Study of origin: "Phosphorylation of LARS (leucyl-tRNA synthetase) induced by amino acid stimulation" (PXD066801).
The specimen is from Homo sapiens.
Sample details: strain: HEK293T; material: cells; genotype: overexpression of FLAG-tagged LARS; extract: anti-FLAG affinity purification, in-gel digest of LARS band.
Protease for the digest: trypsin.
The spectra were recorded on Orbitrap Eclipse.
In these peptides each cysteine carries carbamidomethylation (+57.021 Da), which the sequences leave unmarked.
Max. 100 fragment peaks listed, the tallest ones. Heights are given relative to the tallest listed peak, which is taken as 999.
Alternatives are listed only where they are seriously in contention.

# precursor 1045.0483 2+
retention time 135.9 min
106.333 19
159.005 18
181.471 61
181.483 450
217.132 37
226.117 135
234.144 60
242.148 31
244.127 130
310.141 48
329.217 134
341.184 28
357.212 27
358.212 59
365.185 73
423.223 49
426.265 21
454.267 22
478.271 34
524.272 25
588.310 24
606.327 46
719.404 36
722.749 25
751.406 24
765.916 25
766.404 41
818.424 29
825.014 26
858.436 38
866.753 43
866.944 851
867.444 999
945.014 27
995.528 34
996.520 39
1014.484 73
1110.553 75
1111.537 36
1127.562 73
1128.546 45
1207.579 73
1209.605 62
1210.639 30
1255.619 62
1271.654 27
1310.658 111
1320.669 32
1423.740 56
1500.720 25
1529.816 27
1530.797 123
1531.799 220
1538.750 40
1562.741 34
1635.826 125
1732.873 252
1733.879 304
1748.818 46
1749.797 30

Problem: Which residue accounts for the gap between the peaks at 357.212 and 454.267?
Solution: Gap 97.055: proline (P), residue mass 97.053.

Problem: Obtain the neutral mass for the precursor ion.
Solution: Computed: 2088.082 Da. Method: (m/z − 1.00728) × 2.

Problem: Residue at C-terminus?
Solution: K = lysine.

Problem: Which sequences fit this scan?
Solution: VSGLPPDITVDEFIQLMSK
Conf.: very high, 99%
Close rivals: nothing close

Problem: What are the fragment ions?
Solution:
  234.14 y2
  365.19 y3
  478.27 y4
  606.33 y5
  719.40 y6
  995.53 y8
  1110.55 y9
  1209.61 y10
  1310.66 y11
  1423.74 y12
  1538.75 y13
  1635.83 y14
  818.42 y14++
  1732.87 y15
  866.94 y15++
  244.13 b3
  357.21 b4
  454.27 b5
  588.31 y5-H2O
  858.44 y15-NH3++
  226.12 b3-H2O
  329.22 a4
  310.14 internal PPD
  423.22 internal LPPD
  524.27 internal PPDIT
  867.44 y15++ iso1
  1733.88 y15 iso1